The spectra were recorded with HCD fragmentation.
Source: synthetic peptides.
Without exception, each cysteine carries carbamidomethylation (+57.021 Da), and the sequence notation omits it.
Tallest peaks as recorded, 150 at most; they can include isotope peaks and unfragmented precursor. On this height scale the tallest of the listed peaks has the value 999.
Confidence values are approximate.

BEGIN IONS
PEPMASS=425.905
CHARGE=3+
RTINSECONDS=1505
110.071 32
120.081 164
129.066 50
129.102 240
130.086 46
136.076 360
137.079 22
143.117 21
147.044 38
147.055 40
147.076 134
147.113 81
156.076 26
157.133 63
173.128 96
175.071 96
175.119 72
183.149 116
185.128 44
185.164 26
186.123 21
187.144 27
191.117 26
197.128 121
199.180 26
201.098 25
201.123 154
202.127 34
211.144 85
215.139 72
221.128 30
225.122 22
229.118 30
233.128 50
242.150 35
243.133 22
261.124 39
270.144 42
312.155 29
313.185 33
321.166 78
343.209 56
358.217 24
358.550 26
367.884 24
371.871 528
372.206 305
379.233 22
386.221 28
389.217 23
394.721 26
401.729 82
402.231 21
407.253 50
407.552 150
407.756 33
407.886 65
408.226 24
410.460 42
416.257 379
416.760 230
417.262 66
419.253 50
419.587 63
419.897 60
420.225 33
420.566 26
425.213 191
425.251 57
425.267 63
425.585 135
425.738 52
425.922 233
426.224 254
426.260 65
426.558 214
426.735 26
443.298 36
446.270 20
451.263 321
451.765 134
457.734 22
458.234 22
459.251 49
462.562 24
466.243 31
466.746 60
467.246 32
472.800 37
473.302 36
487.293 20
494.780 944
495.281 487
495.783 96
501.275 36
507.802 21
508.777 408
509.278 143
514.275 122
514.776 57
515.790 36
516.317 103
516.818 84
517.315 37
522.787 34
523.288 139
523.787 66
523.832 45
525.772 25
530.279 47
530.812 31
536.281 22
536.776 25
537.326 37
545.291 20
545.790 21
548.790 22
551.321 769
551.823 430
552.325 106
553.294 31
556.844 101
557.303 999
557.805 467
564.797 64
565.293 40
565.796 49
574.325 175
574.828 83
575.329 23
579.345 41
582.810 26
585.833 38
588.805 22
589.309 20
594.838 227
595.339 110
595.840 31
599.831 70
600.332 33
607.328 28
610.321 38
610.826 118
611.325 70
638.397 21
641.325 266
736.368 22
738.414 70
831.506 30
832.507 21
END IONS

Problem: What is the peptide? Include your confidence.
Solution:
#1 SSISLRGEGTLR - 99%

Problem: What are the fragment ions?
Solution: y1 +R = 175.119, y4 +GTL = 446.270, y7++ +RGE = 394.721, y8++ +L = 451.263, y9++ +S = 494.780, y10++ +I = 551.321, y10+++ = 367.884, y11++ +S = 594.838, b2 +SS = 175.071, y3-H2O++ = 186.123, y5-H2O = 557.303, y11-H2O++ = 585.833, b3-H2O = 270.144, a2 = 147.076, precursor-H2O+++ = 419.897, precursor-NH3+++ = 420.225, y8++ M+1 = 451.765, y9++ M+1 = 495.281, y9++ M+2 = 495.783, y10++ M+1 = 551.823, y10++ M+2 = 552.325, y11++ M+1 = 595.339, y11++ M+2 = 595.840